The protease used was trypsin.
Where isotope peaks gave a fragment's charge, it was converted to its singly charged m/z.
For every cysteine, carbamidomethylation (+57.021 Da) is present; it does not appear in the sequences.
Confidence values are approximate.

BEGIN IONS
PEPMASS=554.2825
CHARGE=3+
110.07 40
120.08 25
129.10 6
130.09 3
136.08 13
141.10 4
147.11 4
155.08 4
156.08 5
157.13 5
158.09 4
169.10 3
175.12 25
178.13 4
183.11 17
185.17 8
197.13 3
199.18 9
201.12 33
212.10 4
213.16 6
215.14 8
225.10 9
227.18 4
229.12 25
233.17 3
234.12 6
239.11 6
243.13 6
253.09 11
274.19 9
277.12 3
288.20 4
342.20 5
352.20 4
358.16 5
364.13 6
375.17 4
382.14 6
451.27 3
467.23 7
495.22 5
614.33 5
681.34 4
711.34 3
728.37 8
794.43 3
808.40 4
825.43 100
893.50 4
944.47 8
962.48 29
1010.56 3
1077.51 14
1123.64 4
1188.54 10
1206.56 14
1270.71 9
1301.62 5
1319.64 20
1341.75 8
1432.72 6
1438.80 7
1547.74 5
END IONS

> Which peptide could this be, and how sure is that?
LDILEDHPNYYIR
Chance of being right: 0.99

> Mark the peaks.
mz,ion
175.12,y1
288.20,y2
451.27,y3
614.33,y4
728.37,y5
825.43,y6
962.48,y7
1077.51,y8
1206.56,y9
1319.64,y10
1432.72,y11
1547.74,y12
229.12,b2
342.20,b3
158.09,y1-NH3
711.34,y5-NH3
808.40,y6-NH3
1188.54,y9-H2O
1301.62,y10-H2O
681.34,b6-H2O
201.12,a2
199.18,IL-CO internal
212.10,PN internal
215.14,LE-CO internal
225.10,DH-CO internal
227.18,IL internal
243.13,LE internal
253.09,DH internal
358.16,LED internal
364.13,EDH-H2O internal
375.17,PNY internal
382.14,EDH internal
495.22,LEDH internal
110.07,imm H
136.08,imm Y

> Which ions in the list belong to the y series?
y1, y2, y3, y4, y5, y6, y7, y8, y9, y10, y11 and y12.

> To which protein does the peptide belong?
Gamma-glutamylcyclotransferase family protein (SFRICE_020221, A0A2H1WJM2, Spodoptera frugiperda), residues 102 to 114.

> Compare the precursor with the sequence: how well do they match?
The computed m/z is 554.2825; the error is therefore 0.0 ppm.

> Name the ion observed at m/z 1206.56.
The peak at m/z 1206.56 is the ion y9, which here means the last 9 residues (EDHPNYYIR), charge 1+.